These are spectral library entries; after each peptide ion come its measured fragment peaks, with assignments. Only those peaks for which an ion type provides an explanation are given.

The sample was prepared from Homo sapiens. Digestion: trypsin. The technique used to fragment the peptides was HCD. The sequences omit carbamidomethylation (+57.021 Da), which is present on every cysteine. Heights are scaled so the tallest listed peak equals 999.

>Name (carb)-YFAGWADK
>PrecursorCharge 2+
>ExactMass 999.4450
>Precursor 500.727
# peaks
120.081 <541> = Imm-F
129.102 <413> = y1-H2O
130.086 <115> = y1-NH3
136.076 <999> = Imm-Y
147.113 <194> = y1
159.091 <188> = Imm-W
179.081 <740> = a1
207.076 <420> = b1
244.107 <134> = internal GW
262.139 <231> = y2
276.133 <43> = internal FAG
333.176 <310> = y3
354.142 <86> = b2
386.182 <56> = internal AGWA
430.171 <62> = internal GWAD
462.210 <43> = internal FAGW
519.254 <150> = y4
576.276 <439> = y5
647.313 <883> = y6
794.382 <499> = y7
Probability: 0.99

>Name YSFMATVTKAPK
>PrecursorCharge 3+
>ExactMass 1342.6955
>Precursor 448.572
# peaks
104.053 <96> = Imm-M
120.081 <488> = Imm-F
129.102 <427> = y1-H2O
130.086 <57> = y1-NH3
136.075 <999> = Imm-Y
147.112 <99> = y1
173.128 <70> = internal TV-CO
175.089 <26> = internal MA-CO
201.123 <55> = internal TV
203.085 <25> = internal MA
207.112 <220> = internal SF-CO
223.107 <207> = a2
226.154 <37> = y2-H2O
230.149 <53> = internal TK
235.107 <151> = internal SF
244.165 <148> = y2
251.102 <65> = b2
251.121 <146> = internal FM-CO
279.116 <58> = internal FM
315.202 <71> = y3
366.148 <30> = internal SFM
372.733 <23> = y7++
408.252 <39> = y8++
473.772 <44> = y9++
544.344 <83> = y5
547.307 <27> = y10++
590.823 <26> = y11++
643.412 <47> = y6
744.459 <80> = y7
815.496 <125> = y8
946.537 <42> = y9
Probability: 0.99

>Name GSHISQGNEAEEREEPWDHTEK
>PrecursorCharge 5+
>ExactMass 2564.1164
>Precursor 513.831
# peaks
225.097 <225> = internal SH
257.634 <265> = y4++
258.144 <238> = y2-H2O
264.109 <306> = b3-H2O
282.119 <999> = b3
338.183 <211> = internal SHI
367.209 <196> = a4
377.201 <412> = y3
395.203 <624> = b4
456.713 <906> = y7++
464.226 <245> = b5-H2O
482.236 <479> = b5
485.887 <330> = y11+++
496.253 <185> = y4-H2O
528.901 <477> = y12+++
544.235 <329> = internal EERE
552.580 <672> = y13+++
610.293 <212> = b6
611.280 <218> = y5-H2O
629.287 <880> = y5
667.311 <290> = b7
728.325 <382> = y11++
783.840 <242> = y12-H2O++
792.848 <582> = y12++
815.366 <403> = y6
828.363 <733> = y13++
892.887 <234> = y14++
912.417 <751> = y7
Probability: 0.99

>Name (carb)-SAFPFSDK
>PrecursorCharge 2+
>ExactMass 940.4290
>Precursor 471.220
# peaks
120.081 <787> = Imm-F
129.102 <120> = y1-H2O
130.086 <74> = y1-NH3
131.045 <54> = b1
147.112 <136> = y1
184.071 <367> = b2-H2O
202.082 <93> = b2
217.133 <150> = internal FP-CO
235.107 <30> = internal FS
245.129 <151> = internal FP
262.138 <90> = y2
297.150 <150> = y5++
332.126 <32> = internal FSD-H2O
332.160 <68> = internal PFS
349.172 <305> = y3
350.136 <31> = internal FSD
370.684 <50> = y6++
447.185 <175> = internal PFSD
478.229 <33> = y4-H2O
496.239 <221> = y4
575.280 <82> = y5-H2O
593.292 <999> = y5
722.350 <44> = y6-H2O
740.359 <188> = y6
811.397 <79> = y7
Probability: 0.99